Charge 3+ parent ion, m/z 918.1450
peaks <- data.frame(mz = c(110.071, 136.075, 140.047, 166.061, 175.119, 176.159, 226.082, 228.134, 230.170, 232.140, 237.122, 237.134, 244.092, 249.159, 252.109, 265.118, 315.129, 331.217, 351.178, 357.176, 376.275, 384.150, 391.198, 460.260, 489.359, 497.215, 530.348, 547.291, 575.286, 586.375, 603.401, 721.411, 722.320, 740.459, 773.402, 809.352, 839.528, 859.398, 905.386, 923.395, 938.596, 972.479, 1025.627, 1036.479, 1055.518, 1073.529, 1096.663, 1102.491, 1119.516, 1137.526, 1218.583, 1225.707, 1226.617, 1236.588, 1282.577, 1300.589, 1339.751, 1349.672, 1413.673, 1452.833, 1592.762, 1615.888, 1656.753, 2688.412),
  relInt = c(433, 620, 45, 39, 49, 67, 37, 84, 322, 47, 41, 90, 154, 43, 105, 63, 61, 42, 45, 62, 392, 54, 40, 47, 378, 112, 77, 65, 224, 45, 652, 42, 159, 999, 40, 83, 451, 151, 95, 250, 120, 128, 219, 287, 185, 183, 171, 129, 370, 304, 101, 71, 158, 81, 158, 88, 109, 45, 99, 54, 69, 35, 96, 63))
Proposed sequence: [+229.1629]-TEDM[+15.9949]SNLTYLNEASVVHNLK[+229.1629] (secure, 99%)
Modifications: a TMT 6/10/11-plex tag on the N-terminus, oxidation on M4 and a TMT 6/10/11-plex tag on K20
Molecular formula: C113[13C]8H196N28[15N]2O40S
Matched intensity: 88%
Backbone bonds with an ion: 19 of 19
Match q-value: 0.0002
Order not fixed by the main ion series: none
Fragment assignments:
  110.07 immonium H
  136.08 immonium Y
  226.08 internal NE-H2O
  228.13 internal NL
  230.17 intact tag
  237.12 internal TY-CO
  237.13 internal VH
  244.09 internal NE
  252.11 internal HN
  265.12 internal TY
  315.13 internal NEA
  331.22 b_1+
  351.18 internal VHN
  357.18 internal LNE
  376.28 y_1+
  391.20 internal YLN
  460.26 b_2+
  489.36 y_2+
  547.29 a_3+
  575.29 b_3+
  586.38 y_3-NH3+
  603.40 y_3+
  722.32 b_4+
  740.46 y_4+
  809.35 b_5+
  839.53 y_5+
  859.40 b_6-CH4SO+
  905.39 b_6-H2O+
  923.40 b_6+
  938.60 y_6+
  972.48 b_7-CH4SO+
  1025.63 y_7+
  1036.48 b_7+
  1073.53 b_8-CH4SO+
  1096.66 y_8+
  1119.52 b_8-H2O+
  1137.53 b_8+
  1225.71 y_9+
  1236.59 b_9-CH4SO+
  1282.58 b_9-H2O+
  1300.59 b_9+
  1339.75 y_10+
  1349.67 b_10-CH4SO+
  1413.67 b_10+
  1452.83 y_11+
  1592.76 b_12-CH4SO+
  1615.89 y_12+
  1656.75 b_12+

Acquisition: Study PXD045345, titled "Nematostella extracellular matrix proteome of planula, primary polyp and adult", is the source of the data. Species of origin: Nematostella vectensis. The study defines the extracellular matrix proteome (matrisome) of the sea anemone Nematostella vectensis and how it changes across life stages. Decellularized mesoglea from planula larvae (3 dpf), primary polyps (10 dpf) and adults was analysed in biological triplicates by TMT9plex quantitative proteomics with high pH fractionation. Enzyme: trypsin. MS used: Q Exactive.